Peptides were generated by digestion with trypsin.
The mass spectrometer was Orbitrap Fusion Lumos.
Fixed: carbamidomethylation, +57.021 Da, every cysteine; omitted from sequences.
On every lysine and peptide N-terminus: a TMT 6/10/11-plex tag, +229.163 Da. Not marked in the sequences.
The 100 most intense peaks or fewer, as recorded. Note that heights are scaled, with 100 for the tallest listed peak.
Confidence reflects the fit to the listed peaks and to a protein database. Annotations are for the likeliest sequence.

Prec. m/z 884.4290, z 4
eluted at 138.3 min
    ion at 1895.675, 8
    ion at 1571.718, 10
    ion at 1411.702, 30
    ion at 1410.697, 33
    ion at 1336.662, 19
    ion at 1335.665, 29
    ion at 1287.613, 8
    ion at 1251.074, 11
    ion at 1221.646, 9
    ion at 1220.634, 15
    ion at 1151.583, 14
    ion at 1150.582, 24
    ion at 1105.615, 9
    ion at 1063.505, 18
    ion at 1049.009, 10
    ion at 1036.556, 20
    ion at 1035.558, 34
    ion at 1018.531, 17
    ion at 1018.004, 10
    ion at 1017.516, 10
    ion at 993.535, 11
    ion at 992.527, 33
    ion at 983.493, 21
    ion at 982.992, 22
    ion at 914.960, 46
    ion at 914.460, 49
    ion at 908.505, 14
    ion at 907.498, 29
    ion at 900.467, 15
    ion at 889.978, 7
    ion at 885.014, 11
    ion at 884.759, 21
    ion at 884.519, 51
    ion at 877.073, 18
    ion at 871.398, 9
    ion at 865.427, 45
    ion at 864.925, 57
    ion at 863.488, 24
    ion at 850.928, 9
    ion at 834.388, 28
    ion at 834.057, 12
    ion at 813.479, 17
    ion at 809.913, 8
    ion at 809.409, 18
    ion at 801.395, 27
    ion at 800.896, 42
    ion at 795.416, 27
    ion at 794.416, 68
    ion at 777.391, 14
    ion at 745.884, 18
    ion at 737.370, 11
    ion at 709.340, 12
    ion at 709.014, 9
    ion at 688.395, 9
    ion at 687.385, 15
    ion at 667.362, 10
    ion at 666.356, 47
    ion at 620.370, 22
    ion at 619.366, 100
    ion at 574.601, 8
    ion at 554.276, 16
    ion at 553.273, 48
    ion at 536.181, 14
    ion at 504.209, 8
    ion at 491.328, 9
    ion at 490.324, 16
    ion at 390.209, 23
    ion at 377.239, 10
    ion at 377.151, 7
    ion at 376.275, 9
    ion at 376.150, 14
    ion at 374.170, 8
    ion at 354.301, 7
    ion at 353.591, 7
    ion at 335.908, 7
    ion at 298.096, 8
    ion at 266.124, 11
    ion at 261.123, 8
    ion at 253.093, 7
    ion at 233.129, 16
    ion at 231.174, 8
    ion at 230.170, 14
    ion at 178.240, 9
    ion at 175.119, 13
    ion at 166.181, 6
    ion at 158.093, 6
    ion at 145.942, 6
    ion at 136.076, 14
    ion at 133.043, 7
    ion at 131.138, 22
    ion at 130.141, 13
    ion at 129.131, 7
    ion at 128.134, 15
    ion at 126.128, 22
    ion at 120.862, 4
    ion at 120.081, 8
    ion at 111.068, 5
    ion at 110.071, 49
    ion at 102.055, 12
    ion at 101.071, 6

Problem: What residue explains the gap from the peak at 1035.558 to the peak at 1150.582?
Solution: The step is 115.024; aspartate (D) has residue mass 115.027 and matches it.

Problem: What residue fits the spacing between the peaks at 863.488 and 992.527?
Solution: The residue matching the gap of 129.039 is glutamate (E), residue mass 129.043.

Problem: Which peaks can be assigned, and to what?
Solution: 175.12 [y1 +R], 390.21 [y4 +ASG], 553.27 [y5 +Y], 666.36 [y6 +I], 794.42 [y7 +Q], 907.50 [y8 +L], 1035.56 [y9 +Q], 1150.58 [y10 +D], 1410.70 [y12 +PY], 377.24 [b1 +F], 490.32 [b2 +L], 619.37 [b3 +E], 863.49 [b5 +PF], 992.53 [b6 +E], 1105.62 [b7 +I], 1220.63 [b8 +D], 1335.67 [b9 +D], 800.90 [b11^2 +HQ], 864.93 [b12^2 +Q], 914.46 [b13^2 +V], 982.99 [b14^2 +H], 834.06 [b18^3], 158.09 [y1-NH3], 777.39 [y7-NH3], 1018.53 [y9-NH3], 233.13 [int PY-CO], 253.09 [int DH], 261.12 [int PY], 266.12 [int HQ], 298.10 [int HC], 374.17 [int EPF], 376.15 [int PYD], 504.21 [int PYDQ], 536.18 [int CPYD], 101.07 [Imm-Q], 102.06 [Imm-E], 110.07 [Imm-H], 120.08 [Imm-F], 133.04 [Imm-C(cam)], 136.08 [Imm-Y], 230.17 [tag ion], 126.13 [reporter ion], 128.13 [reporter ion], 129.13 [reporter ion], 130.14 [reporter ion], 131.14 [reporter ion], 377.15 [int PYD isotope], 491.33 [b2 isotope], 554.28 [y5 isotope], 620.37 [b3 isotope], 667.36 [y6 isotope], 795.42 [y7 isotope], 801.40 [b11^2 isotope], 834.39 [b18^3 isotope], 865.43 [b12^2 isotope], 908.51 [y8 isotope], 914.96 [b13^2 isotope], 983.49 [b14^2 isotope], 993.54 [b6 isotope], 1036.56 [y9 isotope], 1151.58 [y10 isotope], 1221.65 [b8 isotope], 1336.66 [b9 isotope], 1411.70 [y12 isotope]

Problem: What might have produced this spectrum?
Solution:
* FLEPFEIDDHQQVHCPYDQLQIYASGR	confident, 99%

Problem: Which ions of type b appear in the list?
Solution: b1, b2, b3, b5, b6, b7, b8, b9, b11, b12, b13, b14 and b18.

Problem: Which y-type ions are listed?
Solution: y1, y4, y5, y6, y7, y8, y9, y10 and y12.

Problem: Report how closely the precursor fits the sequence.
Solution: Theoretical m/z = 884.4292, thus error = -0.2 ppm.

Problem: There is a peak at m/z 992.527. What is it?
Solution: m/z 992.527 represents b6, namely the first 6 residues (FLEPFE), charge 1+.